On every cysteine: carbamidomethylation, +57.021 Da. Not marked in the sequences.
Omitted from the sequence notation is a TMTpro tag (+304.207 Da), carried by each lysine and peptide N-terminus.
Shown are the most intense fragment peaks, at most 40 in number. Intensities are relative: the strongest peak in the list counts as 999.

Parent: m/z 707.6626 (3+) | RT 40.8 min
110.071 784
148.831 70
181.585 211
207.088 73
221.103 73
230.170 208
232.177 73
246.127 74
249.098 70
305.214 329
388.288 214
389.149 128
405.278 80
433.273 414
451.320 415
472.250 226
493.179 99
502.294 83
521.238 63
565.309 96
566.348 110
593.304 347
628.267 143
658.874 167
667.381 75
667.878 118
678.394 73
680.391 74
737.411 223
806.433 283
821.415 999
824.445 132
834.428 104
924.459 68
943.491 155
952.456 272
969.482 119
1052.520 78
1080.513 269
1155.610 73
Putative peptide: QCIDMQHS[Phospho]GNDK
P(correct): 99%
Precursor error: -0.8 ppm
From protein: Uncharacterized protein (PF3D7_1313800, C0H5B3)
Location: 2676-2687
Organism: Plasmodium falciparum
Observed mass: 2119.966 Da
Fragment annotation:
110.071 784 imm. H
148.831 70 ?
181.585 211 ?
207.088 73 ?
221.103 73 ?
230.170 208 ?
232.177 73 ?
246.127 74 ?
249.098 70 ?
305.214 329 cleaved tag
388.288 214 ?
389.149 128 int. CID
405.278 80 a1
433.273 414 b1
451.320 415 y1
472.250 226 y6-H3PO4²⁺
493.179 99 ?
502.294 83 ?
521.238 63 y6²⁺
565.309 96 a2
566.348 110 y2
593.304 347 b2
628.267 143 ?
658.874 167 ?
667.381 75 ?
667.878 118 ?
678.394 73 a3
680.391 74 y3
737.411 223 y4
806.433 283 y5-H3PO4
821.415 999 b4
824.445 132 ?
834.428 104 ?
924.459 68 a5
943.491 155 y6-H3PO4
952.456 272 b5
969.482 119 ?
1052.520 78 a6
1080.513 269 b6
1155.610 73 ?

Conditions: The sample originates from Plasmodium falciparum 3D7. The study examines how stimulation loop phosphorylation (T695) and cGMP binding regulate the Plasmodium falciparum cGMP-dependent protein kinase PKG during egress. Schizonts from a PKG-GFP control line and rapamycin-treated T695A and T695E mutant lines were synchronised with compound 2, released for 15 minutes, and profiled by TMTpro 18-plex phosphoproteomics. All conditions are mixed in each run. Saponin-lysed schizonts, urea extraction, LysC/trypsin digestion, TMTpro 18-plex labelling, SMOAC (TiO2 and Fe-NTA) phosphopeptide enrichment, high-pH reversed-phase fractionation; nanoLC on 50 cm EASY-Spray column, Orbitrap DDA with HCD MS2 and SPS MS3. The sample: strain: 3D7; material: schizonts; treatment: compound 2 for 2 h then washout for 15 min; extract: phosphopeptides (SMOAC TiO2 and Fe-NTA), high pH reversed-phase fraction; tmt mix: PKG-GFP control, pkg T695A and pkg T695E lines (rapamycin treated), 3 biological x 2 technical replicates; fraction: 4. Protein digestion was performed with trypsin. MS/MS on Orbitrap Eclipse, fragmentation by HCD.